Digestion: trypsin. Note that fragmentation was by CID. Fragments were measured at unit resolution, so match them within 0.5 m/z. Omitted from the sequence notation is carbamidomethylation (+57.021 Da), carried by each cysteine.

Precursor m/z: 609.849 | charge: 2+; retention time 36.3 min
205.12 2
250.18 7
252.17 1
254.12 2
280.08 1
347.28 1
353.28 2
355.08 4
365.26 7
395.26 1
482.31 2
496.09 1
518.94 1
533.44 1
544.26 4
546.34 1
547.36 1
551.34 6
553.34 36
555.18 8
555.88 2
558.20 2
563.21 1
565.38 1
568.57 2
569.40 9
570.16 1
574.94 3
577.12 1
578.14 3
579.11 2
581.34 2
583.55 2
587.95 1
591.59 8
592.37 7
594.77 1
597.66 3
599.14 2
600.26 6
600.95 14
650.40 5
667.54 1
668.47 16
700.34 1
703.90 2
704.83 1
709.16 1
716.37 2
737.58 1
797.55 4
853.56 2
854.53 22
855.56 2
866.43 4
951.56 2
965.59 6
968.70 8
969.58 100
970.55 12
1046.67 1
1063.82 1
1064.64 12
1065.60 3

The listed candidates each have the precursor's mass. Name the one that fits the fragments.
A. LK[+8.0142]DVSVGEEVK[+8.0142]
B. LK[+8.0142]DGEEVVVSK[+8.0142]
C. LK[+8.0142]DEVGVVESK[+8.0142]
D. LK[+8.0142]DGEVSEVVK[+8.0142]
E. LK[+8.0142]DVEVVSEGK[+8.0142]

D = LK[+8.0142]DGEVSEVVK[+8.0142].

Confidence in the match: 99%
Fragment ions: b_2 at 250.18; y_3 at 353.28; b_3 at 365.26; y_10 2+ at 553.34; y_5 at 569.40; precursor-H2O 2+ at 600.95; b_6 at 650.40; y_6 at 668.47; y_7 at 797.55; y_8 at 854.53; y_8 iso1 at 855.56; b_8 at 866.43; y_9-H2O at 951.56; b_9 at 965.59; y_9 at 969.58; y_9 iso1 at 970.55; b_10 at 1064.64; b_10 iso1 at 1065.60